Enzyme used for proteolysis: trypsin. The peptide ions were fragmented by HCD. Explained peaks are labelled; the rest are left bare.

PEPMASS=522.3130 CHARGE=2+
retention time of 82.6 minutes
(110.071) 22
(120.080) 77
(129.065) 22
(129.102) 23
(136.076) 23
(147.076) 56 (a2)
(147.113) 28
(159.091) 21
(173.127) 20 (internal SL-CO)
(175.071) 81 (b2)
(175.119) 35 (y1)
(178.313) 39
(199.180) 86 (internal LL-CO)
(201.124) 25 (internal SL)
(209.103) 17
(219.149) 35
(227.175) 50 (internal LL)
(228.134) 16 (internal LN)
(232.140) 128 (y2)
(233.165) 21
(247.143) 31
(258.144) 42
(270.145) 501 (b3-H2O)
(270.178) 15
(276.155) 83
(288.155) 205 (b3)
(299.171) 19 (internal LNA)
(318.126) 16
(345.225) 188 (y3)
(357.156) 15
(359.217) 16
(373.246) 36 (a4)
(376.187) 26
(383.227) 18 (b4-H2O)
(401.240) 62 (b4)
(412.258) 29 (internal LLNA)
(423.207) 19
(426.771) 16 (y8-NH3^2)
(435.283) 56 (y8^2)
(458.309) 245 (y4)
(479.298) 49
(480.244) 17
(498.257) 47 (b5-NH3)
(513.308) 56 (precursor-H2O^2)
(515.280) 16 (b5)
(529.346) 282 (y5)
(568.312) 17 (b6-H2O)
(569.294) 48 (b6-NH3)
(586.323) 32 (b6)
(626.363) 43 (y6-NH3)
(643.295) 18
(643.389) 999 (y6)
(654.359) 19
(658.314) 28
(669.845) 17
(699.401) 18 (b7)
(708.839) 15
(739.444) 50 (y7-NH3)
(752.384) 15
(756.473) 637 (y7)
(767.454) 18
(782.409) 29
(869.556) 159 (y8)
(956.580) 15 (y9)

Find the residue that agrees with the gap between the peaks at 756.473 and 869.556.
The two peaks differ by 113.083; this matches leucine or isoleucine (L/I), residue mass 113.084.

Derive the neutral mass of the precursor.
Using (m/z − 1.00728) × 2, the mass is 1042.611 Da.

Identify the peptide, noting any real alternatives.
SSLLNALLGR
P(correct): 99%
Not ruled out: none in contention

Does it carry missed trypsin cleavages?
No, none.

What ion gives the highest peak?
Peak at m/z 643.389, assigned y6: the last 6 residues (NALLGR), charge 1+.

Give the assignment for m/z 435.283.
m/z 435.283, ion y8^2, the last 8 residues (LLNALLGR), charge 2+.